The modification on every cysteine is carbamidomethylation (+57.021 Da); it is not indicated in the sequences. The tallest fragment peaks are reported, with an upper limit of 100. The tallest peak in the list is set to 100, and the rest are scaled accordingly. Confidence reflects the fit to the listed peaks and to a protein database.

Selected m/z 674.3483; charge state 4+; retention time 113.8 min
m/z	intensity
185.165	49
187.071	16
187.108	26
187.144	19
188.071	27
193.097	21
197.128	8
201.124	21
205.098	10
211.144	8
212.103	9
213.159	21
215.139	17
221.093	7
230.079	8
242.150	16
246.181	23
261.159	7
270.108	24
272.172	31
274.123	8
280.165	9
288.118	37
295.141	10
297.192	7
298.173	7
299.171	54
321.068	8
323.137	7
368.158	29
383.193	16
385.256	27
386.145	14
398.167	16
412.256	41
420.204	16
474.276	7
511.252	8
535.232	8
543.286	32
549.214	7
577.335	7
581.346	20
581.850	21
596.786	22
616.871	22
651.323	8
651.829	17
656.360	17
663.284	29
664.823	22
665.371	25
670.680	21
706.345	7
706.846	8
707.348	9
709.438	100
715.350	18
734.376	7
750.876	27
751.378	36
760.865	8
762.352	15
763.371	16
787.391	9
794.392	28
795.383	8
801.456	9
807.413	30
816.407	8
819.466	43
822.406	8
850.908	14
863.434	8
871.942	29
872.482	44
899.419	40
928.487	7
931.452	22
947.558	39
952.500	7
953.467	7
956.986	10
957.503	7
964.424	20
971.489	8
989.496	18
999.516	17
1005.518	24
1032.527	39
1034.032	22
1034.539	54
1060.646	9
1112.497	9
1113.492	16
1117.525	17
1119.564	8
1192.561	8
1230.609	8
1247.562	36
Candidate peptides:
- LVDSNVGPGLELAQAIWHSTDKTDK - 99%
PTMs: none; Molecular formula: C118H188N32O40; Calculated mass: 2693.3661 Da; Precursor error: -0.7 ppm; Share of listed intensity explained: 26%; Bonds covered: 15 of 24; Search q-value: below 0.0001; Neutral mass: 2693.364 Da; Residues whose order the peaks leave open: L1-V2, D3-V6, T20-K25
Ions assigned: y6 at 707.348, y7 at 794.392, y8 at 931.452, y9 at 1117.525, y10 at 1230.609, y11^2 at 651.323, y12^2 at 715.350, y13^2 at 750.876, y14^2 at 807.413, y15^2 at 871.942, y16^2 at 928.487, y17^2 at 956.986, y18^2 at 1005.518, y18^3 at 670.680, y19^2 at 1034.032, b2 at 213.159, b10 at 952.500, y5-17^2 at 295.141, y12-18^2 at 706.345, y12-17^2 at 706.846, y15-17^2 at 863.434, b5-18 at 511.252, b9-17 at 822.406, a2 at 185.165, int GPG at 212.103, y13^2 iso1 at 751.378, y19^2 iso1 at 1034.539

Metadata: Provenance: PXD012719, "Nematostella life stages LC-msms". The analysed material came from Nematostella vectensis. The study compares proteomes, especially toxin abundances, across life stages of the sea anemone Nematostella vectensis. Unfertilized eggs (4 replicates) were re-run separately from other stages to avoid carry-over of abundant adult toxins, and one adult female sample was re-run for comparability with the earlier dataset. The protease here was trypsin. Instrument and fragmentation method: Q Exactive, HCD.